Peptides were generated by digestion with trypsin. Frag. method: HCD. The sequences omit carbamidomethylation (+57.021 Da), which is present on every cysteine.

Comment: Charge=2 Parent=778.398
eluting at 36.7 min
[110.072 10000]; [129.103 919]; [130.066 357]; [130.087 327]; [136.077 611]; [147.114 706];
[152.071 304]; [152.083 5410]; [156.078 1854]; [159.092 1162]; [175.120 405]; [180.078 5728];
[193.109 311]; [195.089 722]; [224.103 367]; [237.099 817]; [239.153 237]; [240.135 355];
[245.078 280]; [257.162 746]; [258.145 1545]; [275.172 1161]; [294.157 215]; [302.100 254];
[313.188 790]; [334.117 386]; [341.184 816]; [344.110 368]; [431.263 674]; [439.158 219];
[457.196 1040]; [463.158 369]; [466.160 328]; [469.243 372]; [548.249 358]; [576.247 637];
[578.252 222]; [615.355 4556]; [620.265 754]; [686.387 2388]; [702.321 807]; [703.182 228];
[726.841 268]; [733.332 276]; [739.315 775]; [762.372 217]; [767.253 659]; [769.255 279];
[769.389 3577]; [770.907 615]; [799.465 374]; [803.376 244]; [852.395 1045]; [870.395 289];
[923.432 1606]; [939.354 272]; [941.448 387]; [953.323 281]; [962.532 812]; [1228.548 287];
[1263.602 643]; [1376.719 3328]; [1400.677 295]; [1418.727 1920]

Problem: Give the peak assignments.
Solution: 110.072 -> Imm-H; 129.103 -> y1-H2O+; 130.087 -> y1-NH3+; 136.077 -> Imm-Y; 147.114 -> y1+; 152.083 -> a1+; 180.078 -> b1+; 237.099 -> b2+; 245.078 -> int DE; 257.162 -> y2-H2O+; 258.145 -> y2-NH3+; 275.172 -> y2+; 302.100 -> int GDE; 334.117 -> b3-H2O+; 341.184 -> int PSGV; 431.263 -> y4+; 463.158 -> b4-H2O+; 469.243 -> int PSGVQ; 576.247 -> b5-H2O+; 615.355 -> y6+; 686.387 -> y7+; 739.315 -> b6-H2O+; 769.389 -> precursor-H2O++; 799.465 -> y8+; 852.395 -> b7-H2O+; 870.395 -> b7+; 923.432 -> b8-H2O+; 941.448 -> b8+; 962.532 -> y9+; 1263.602 -> b12-H2O+; 1376.719 -> y13+

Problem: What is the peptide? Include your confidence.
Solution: (+42.01)-HGDEIYIAPSGVQK
Reliability: 99%
Lower-ranked matches: nothing close

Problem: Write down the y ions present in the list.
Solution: y1, y2, y4, y6, y7, y8, y9 and y13.

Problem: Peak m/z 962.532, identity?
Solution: The ion observed at m/z 962.532 is y9+. It represents the last 9 residues (YIAPSGVQK), charge 1+.

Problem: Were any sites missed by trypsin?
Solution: It has none.